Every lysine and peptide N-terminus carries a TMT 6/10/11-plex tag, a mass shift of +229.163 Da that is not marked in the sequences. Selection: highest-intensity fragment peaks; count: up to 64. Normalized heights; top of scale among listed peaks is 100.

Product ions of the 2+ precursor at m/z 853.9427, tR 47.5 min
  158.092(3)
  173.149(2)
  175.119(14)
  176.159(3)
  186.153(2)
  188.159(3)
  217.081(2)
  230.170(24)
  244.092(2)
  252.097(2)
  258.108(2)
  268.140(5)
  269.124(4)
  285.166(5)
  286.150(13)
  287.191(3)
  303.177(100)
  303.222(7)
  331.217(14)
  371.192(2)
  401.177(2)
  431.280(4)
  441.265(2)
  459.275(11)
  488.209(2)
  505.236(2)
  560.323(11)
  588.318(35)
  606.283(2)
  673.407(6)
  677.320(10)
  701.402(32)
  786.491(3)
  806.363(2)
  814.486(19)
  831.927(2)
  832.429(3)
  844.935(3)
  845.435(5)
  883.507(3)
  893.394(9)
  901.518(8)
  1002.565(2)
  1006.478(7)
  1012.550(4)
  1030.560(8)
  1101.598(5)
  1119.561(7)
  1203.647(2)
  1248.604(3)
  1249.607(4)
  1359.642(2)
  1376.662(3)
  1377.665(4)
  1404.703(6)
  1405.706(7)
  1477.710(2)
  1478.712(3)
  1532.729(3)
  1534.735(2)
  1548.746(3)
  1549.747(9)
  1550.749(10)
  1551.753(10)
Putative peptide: TQELISEATSDQR
Confidence: near certain
Calculated monoisotopic mass: 1705.8685 Da
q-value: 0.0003
Species: Drosophila melanogaster
Annotation: 158.09 = y1-NH3, 175.12 = y1, 217.08 = internal SE, 230.17 = cleaved tag, 244.09 = internal DQ, 258.11 = internal QE, 285.17 = y2-H2O, 286.15 = y2-NH3, 303.18 = y2, 303.22 = a1, 331.22 = b1, 371.19 = internal QEL, 401.18 = y3-NH3, 431.28 = a2, 441.27 = b2-H2O, 459.28 = b2, 488.21 = y4-NH3, 505.24 = y4, 560.32 = a3, 588.32 = b3, 606.28 = y5, 673.41 = a4, 677.32 = y6, 701.40 = b4, 786.49 = a5, 806.36 = y7, 814.49 = b5, 844.94 = p-H2O(2+), 845.44 = p-H2O(2+) iso1, 883.51 = b6-H2O, 893.39 = y8, 901.52 = b6, 1002.57 = a7, 1006.48 = y9, 1012.55 = b7-H2O, 1030.56 = b7, 1101.60 = b8, 1119.56 = y10, 1248.60 = y11, 1249.61 = y11 iso1, 1359.64 = y12-NH3, 1376.66 = y12, 1377.67 = y12 iso1, 1404.70 = b11, 1405.71 = b11 iso1

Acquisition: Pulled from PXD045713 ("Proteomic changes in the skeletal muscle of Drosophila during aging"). The origin of the sample is Drosophila melanogaster. For digestion, trypsin was used. Mass spectrometer Orbitrap Fusion, fragmentation HCD.